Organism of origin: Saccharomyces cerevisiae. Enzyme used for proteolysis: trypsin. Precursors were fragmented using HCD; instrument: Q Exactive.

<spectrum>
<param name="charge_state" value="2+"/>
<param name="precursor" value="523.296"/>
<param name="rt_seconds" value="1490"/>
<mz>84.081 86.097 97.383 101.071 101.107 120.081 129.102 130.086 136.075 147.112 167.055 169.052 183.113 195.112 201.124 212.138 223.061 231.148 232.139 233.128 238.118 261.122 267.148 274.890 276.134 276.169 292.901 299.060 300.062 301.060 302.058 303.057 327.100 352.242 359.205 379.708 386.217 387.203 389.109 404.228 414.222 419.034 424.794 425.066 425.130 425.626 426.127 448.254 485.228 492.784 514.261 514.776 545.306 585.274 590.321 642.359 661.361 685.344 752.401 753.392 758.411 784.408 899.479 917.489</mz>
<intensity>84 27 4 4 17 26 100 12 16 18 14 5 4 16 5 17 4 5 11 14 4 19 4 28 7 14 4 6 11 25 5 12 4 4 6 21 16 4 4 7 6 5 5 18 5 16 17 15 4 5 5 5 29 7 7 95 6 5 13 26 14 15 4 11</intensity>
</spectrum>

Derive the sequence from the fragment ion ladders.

The precursor's neutral mass is 1044.577 Da, given m/z 523.296 and charge 2+.

The y ions, taken from the C-terminus, build up from water plus a proton (19.018):
y1 147.112: +128.094 = K
y 448.254: +301.142 = a gap that this step does not resolve
y 545.306: +97.052 = P
y 642.359: +97.053 = P
y 917.489: +275.130 = possibly F + Q, or K + M(+15.99) (order not shown)
Delta mass, final y ion to intact peptide (MH+): 128.10 = K

Series: b; read from: N-terminus; start: a proton (1.007):
b2 276.169: +275.162 = possibly F + K (order not shown)
b3 404.228: +128.059 = Q
b 752.401: +348.173 = a gap that this step does not resolve
b 899.479: +147.078 = F
From the last b ion up to MH+ less water: 128.10 = K

Given the precursor mass, the b ion at 276.169 and the y ion at 917.489 break bonds that are 147.07 apart: F
Given the precursor mass, the b ion at 752.401 and the y ion at 448.254 break bonds that are 154.06 apart: possibly G + P (order not shown)

So far the sequence reads KFQPP[154.06 Da]FK, with masses in place of the unread parts.

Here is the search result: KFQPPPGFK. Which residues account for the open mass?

- PG: calculated 154.074, observed 154.06
Calculated mass 1044.576 Da; observed 1044.577 Da.

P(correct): 0.99
Fragment assignments:
147.112 y1
448.254 y4
545.306 y5
642.359 y6
917.489 y8
276.169 b2
404.228 b3
752.401 b7
899.479 b8
129.102 y1-H2O
130.086 y1-NH3
753.392 y7-NH3
386.217 b3-H2O
387.203 b3-NH3
101.107 a1
514.776 parent-NH3(2+)
84.081 immonium K-NH3
101.071 immonium Q
120.081 immonium F